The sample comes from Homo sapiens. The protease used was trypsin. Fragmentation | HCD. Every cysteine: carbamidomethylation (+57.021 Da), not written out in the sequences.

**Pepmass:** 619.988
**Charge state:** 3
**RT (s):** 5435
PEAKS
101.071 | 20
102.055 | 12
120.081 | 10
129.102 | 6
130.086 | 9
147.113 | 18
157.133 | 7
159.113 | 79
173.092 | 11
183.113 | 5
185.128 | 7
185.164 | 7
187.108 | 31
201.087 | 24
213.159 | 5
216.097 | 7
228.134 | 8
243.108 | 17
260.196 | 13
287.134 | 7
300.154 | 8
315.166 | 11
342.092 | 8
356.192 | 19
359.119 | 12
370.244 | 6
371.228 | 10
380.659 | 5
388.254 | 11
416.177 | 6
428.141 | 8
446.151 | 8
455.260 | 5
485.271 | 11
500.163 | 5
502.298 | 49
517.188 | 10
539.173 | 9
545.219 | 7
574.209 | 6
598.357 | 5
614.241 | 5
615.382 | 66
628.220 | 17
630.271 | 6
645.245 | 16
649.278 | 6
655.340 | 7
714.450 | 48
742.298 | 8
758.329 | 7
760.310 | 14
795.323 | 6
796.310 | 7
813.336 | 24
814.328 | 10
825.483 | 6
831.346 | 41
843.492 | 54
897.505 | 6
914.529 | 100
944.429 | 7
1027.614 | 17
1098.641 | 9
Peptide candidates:
1. SVQN[Deamidated]DSQAIAEVLNQLK [0.90]
2. SVQ[Deamidated]NDSQAIAEVLNQLK [0.05]
The peaks do not settle the modification site.
Calculated monoisotopic mass: 1856.9480 Da | Bond coverage: 13 of 16 | Protein match: Desmoplakin (DSP, P15924) | Protein positions: 711-727 | Protein's organism: Homo sapiens
Labelled peaks, taking the likeliest candidate: 101.07 [immonium Q] | 102.06 [immonium E] | 129.10 [y1-H2O] | 130.09 [y1-NH3] | 147.11 [y1] | 157.13 [int(AI-CO)] | 159.11 [a2] | 173.09 [int(AE-CO)] | 185.13 [int(AI)] | 185.16 [int(VL-CO)] | 187.11 [b2] | 201.09 [int(AE)] | 213.16 [int(VL)] | 216.10 [int(SQ)] | 228.13 [int(VQ)] | 243.11 [int(NQ)] | 260.20 [y2] | 287.13 [int(SQA)] | 300.15 [int(AEV)] | 315.17 [b3] | 356.19 [int(LNQ)] | 359.12 [int(QN[Deamidated]D)] | 370.24 [y3-H2O] | 371.23 [y3-NH3] | 388.25 [y3] | 446.15 [int(QN[Deamidated]DS)] | 455.26 [int(VLNQ)] | 485.27 [y4-NH3] | 502.30 [y4] | 545.22 [b5] | 598.36 [y5-NH3] | 614.24 [b6-H2O] | 615.38 [y5] | 714.45 [y6] | 742.30 [b7-H2O] | 760.31 [b7] | 813.34 [b8-H2O] | 814.33 [b8-NH3] | 825.48 [y7-H2O] | 831.35 [b8] | 843.49 [y7] | 897.51 [y8-NH3] | 914.53 [y8] | 944.43 [b9] | 1027.61 [y9] | 1098.64 [y10]